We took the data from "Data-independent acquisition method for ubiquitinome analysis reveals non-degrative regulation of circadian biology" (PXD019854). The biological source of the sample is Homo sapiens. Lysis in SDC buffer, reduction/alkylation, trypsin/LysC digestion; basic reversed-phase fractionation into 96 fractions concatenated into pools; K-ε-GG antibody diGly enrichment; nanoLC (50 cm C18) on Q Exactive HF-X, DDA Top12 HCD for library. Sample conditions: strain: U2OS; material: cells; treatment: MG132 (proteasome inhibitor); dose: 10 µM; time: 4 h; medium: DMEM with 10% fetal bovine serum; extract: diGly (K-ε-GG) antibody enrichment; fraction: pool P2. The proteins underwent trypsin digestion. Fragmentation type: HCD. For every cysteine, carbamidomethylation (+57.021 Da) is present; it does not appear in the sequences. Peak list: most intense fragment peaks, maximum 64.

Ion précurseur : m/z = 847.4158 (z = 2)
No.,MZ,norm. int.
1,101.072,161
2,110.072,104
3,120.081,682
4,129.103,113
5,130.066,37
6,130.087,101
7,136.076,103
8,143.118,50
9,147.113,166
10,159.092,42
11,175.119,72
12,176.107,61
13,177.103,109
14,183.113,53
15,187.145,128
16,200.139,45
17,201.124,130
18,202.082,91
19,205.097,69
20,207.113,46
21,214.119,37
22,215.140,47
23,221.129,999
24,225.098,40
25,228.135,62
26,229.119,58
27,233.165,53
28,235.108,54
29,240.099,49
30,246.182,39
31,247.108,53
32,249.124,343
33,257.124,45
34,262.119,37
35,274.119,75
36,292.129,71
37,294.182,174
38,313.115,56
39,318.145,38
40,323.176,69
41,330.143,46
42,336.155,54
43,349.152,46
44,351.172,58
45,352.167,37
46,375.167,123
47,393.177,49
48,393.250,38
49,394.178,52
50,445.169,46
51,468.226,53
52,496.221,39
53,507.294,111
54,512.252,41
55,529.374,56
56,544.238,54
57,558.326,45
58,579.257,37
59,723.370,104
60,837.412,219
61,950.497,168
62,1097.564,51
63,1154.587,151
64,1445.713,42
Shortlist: {"TFSGFGFINSENVFK": "almost certain"}
Modified residues: none | Share of listed intensity explained: 71% | Bonds covered: 12 of 14 | Measured neutral mass: 1692.817 Da
Marked peaks:
ion	m/z
y1	147.11
y2	294.18
y3	393.25
y4	507.29
y6	723.37
y7	837.41
y8	950.50
y9	1097.56
y10	1154.59
y13	1445.71
b2	249.12
b3	336.16
b4	393.18
y1-H2O	129.10
y1-NH3	130.09
b3-H2O	318.15
b4-H2O	375.17
b6-H2O	579.26
a2	221.13
internal-GF-CO	177.10
internal-IN-CO	200.14
internal-NS	202.08
internal-GF	205.10
internal-FS-CO	207.11
internal-NV	214.12
internal-IN	228.14
internal-FS	235.11
internal-GFG	262.12
internal-FSG-H2O	274.12
internal-FSG	292.13
internal-SGFG	349.15
internal-FGF	352.17
internal-NSEN	445.17
Imm-F	120.08